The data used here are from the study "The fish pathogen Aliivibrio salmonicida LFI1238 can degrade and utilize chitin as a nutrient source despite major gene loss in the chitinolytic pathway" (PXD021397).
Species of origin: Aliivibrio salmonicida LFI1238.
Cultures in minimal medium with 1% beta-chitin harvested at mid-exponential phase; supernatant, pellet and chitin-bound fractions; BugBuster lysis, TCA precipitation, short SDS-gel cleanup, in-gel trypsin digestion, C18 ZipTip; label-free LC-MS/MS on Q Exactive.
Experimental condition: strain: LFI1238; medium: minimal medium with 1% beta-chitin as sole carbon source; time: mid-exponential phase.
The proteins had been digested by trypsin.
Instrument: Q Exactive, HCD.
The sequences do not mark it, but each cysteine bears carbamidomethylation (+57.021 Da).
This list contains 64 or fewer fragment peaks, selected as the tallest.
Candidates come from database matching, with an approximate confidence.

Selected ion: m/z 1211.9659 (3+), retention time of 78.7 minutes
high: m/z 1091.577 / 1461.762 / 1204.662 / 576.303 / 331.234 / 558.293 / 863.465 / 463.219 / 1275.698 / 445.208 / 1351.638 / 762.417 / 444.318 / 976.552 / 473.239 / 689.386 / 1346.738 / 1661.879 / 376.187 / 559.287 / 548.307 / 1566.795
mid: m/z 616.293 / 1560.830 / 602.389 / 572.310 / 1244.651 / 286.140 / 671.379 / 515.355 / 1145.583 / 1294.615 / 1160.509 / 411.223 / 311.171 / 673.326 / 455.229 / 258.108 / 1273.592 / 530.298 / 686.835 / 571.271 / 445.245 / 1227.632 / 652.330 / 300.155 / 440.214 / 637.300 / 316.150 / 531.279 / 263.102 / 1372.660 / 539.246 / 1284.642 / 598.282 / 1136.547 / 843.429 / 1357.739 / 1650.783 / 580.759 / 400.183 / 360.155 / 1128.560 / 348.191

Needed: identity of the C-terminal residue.
K (lysine).

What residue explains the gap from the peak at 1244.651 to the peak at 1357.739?
The peaks are 113.088 apart, matching leucine or isoleucine (L/I) with residue mass 113.084.

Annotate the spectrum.
| m/z | ion |
|---|---|
| 331.234 | y3 |
| 444.318 | y4 |
| 515.355 | y5 |
| 602.389 | y6 |
| 762.417 | y7 |
| 863.465 | y8 |
| 976.552 | y9 |
| 1091.577 | y10 |
| 1204.662 | y11 |
| 1275.698 | y12 |
| 1346.738 | y13 |
| 1461.762 | y14 |
| 1560.830 | y15 |
| 1661.879 | y16 |
| 348.191 | b3 |
| 463.219 | b4 |
| 576.303 | b5 |
| 689.386 | b6 |
| 1145.583 | b11 |
| 1244.651 | b12 |
| 1357.739 | b13 |
| 445.208 | b4-H2O |
| 558.293 | b5-H2O |
| 671.379 | b6-H2O |
| 843.429 | b8-NH3 |
| 1128.560 | b11-NH3 |
| 1227.632 | b12-NH3 |
| 548.307 | a5 |
| 258.108 | internal DAA |
| 263.102 | internal FD |
| 286.140 | internal DGI |
| 300.155 | internal ALD |
| 316.150 | internal TVD |
| 376.187 | internal LFD |
| 400.183 | internal IGND |

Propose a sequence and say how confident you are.
SLFDLIGNDGIVITSAENLTVDAALDLTCSALLAK (prob. 99%)

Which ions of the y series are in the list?
y3, y4, y5, y6, y7, y8, y9, y10, y11, y12, y13, y14, y15 and y16.

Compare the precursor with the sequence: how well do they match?
Theory gives m/z 1211.9692; the error is then -2.8 ppm.

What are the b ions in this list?
b3, b4, b5, b6, b11, b12 and b13.